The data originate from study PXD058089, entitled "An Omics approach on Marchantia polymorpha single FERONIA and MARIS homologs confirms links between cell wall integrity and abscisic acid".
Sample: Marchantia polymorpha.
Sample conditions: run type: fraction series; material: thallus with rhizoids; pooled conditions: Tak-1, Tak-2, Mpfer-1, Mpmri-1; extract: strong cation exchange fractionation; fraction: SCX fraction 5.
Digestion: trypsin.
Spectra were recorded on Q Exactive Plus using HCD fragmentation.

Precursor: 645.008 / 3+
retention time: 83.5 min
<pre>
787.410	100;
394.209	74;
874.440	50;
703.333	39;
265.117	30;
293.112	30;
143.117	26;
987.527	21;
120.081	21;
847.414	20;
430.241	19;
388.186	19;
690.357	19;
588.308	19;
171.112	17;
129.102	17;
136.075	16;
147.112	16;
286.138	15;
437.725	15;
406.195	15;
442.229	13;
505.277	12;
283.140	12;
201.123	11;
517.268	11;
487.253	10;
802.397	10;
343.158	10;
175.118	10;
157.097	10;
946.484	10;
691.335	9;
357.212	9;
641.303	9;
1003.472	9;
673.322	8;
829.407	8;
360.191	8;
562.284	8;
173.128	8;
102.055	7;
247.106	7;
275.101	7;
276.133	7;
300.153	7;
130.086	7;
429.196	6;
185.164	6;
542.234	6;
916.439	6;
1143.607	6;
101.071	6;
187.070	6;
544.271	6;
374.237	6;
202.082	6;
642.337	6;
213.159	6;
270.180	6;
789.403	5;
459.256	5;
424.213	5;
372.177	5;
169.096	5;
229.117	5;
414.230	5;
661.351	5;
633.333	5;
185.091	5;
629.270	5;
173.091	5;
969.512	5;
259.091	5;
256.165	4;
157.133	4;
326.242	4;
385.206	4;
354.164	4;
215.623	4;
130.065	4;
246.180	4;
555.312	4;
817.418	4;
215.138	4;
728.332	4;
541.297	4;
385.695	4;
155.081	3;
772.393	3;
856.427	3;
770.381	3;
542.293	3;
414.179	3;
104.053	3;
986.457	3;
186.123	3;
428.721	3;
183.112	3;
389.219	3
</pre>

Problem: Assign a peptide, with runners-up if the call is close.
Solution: EYIVGEVGVLSPGQMQVK
P(correct): 0.99

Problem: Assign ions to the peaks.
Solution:
101.071 immonium Q
102.055 a1
104.053 immonium M
129.102 y1-H2O
130.086 y1-NH3
136.075 immonium Y
147.112 y1
155.081 internal-PG
157.097 internal-VG
173.128 internal-LS-CO
183.112 internal-LS-H2O
185.091 internal-SP
185.164 internal-IV-CO
187.070 internal-GE
201.123 internal-LS
213.159 internal-IV
229.117 internal-EV
246.180 y2
256.165 internal-VGV
265.117 a2
270.180 internal-IVG
275.101 b2-H2O
283.140 internal-PGQ
286.138 internal-VGE
293.112 b2
343.158 internal-GEVG
357.212 y3-NH3
374.237 y3
385.206 internal-VGEV
385.695 y7-NH3^2
388.186 b3-H2O
394.209 y7^2
406.195 b3
414.179 internal-PGQM
428.721 y8-H2O^2
437.725 y8^2
487.253 b4-H2O
505.277 y4
542.234 internal-PGQMQ
544.271 b5-H2O
562.284 b5
633.333 y5
641.303 internal-PGQMQV
673.322 b6-H2O
690.357 y6
770.381 y7-NH3
787.410 y7
829.407 b8-H2O
847.414 b8
856.427 y8-H2O
874.440 y8
946.484 b9
969.512 y9-H2O
987.527 y9
1143.607 y11
Probable second peptide in the scan: AVEELFQLSNVDASPASR, 3+, precursor 644.99. Ions: b2 171.112, y1 175.118, b3 300.153, b4 429.196, y4 430.241, y5 517.268, y6 588.308, y7 703.333, y8 802.397, y9 916.439, y10 1003.472